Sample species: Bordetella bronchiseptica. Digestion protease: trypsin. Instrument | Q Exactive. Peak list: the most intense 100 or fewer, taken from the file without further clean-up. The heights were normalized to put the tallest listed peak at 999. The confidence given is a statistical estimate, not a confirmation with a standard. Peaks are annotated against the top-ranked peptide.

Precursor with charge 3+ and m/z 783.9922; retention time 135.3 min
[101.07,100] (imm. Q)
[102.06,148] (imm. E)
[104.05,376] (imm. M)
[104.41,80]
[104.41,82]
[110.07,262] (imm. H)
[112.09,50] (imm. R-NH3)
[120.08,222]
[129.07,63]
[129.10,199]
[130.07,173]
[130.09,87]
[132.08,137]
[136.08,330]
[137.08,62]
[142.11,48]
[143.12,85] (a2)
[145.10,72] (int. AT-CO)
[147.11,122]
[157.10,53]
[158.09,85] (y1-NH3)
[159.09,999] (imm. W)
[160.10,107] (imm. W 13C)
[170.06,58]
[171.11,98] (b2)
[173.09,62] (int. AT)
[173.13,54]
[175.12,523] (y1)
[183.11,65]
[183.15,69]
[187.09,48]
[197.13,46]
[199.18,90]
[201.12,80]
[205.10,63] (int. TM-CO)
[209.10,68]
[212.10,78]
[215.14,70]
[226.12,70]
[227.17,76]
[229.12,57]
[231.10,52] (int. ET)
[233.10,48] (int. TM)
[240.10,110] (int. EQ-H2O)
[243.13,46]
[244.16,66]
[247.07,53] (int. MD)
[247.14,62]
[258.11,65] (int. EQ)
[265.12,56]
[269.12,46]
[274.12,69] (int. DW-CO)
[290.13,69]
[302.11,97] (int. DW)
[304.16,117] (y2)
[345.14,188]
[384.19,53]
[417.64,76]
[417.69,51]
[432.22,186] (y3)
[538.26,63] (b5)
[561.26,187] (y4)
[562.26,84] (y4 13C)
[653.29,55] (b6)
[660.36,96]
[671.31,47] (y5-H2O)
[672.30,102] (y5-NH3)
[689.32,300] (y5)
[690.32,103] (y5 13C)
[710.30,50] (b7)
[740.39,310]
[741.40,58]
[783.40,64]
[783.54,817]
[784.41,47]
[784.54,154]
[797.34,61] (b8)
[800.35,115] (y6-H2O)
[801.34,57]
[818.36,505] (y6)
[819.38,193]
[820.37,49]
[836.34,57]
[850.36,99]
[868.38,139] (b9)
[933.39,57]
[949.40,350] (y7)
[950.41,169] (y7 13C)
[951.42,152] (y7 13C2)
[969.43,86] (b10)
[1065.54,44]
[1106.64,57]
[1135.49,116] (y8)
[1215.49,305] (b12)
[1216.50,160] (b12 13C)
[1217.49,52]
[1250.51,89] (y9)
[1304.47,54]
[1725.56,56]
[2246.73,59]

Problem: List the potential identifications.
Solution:
1) LGETHDGSATMDWMEQEQER [99%]

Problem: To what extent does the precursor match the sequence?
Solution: The calculated m/z equals 783.9952; accordingly, the error equals -3.8 ppm.

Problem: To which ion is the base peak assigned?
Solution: m/z 159.09 represents imm. W, namely the immonium ion of tryptophan.

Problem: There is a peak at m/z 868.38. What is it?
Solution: That's b9 at m/z 868.38, in other words the first 9 residues (LGETHDGSA), charge 1+.